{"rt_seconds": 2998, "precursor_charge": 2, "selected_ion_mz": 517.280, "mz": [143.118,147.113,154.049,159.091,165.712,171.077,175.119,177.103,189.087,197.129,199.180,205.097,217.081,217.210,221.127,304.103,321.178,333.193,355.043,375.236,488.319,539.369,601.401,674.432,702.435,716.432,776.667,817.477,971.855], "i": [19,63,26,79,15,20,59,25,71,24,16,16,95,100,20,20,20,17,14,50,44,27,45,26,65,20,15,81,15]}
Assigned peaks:
y1+ +R: 175.119
y3+ +SI: 375.236
y4+ +L: 488.319
y5+ +L: 601.401
y6+ +D: 716.432
y7+ +T: 817.477
b2+ +SE: 217.081
a2+: 189.087
Putative peptide: SETDLLSIR, 99%
Elemental formula: C43H76N12O17 | Bond coverage: 6 of 8 | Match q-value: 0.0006 | Protein's organism: Bos taurus | Neutral mass: 1032.545 Da | Order not shown by the fragments: S1-E2, S7-I8

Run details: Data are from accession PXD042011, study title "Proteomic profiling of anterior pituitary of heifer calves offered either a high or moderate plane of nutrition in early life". Sample organism: Bos taurus. The sample: material: anterior pituitary; time: 21 weeks of age. Proteins were proteolysed with trypsin. Which instrument and fragmentation? Q Exactive HF and HCD.